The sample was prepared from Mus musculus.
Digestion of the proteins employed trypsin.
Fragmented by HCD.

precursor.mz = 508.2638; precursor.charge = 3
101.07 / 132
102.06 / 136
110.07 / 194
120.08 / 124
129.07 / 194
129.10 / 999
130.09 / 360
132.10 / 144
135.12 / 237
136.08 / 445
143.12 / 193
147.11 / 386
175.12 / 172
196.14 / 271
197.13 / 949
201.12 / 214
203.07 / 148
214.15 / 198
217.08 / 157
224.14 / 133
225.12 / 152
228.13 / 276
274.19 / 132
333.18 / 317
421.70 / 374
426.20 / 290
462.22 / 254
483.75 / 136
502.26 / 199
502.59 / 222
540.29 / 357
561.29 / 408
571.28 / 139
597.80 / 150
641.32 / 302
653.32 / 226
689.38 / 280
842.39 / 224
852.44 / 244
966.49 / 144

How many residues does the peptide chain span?
Residues: 13.

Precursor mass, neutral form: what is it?
The calculation (m/z − 1.00728) × 3 returns 1521.770 Da.

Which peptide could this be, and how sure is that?
QLSDLNYKVEGEK
How sure: 0.99

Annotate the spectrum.
147.11 → y1
333.18 → y3
462.22 → y4
561.29 → y5
689.38 → y6
852.44 → y7
966.49 → y8
483.75 → y8 2+
540.29 → y9 2+
597.80 → y10 2+
641.32 → y11 2+
129.10 → y1-H2O
130.09 → y1-NH3
224.14 → b2-H2O
225.12 → b2-NH3
426.20 → b4-H2O
653.32 → b6-H2O
101.07 → a1
214.15 → a2
502.26 → prec-H2O 3+
201.12 → int LS
203.07 → int SD
228.13 → int LN
102.06 → imm E
136.08 → imm Y
502.59 → prec-H2O 3+ iso1

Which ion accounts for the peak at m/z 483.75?
m/z 483.75 is assigned as y8 2+, that is, the last 8 residues (NYKVEGEK), charge 2+.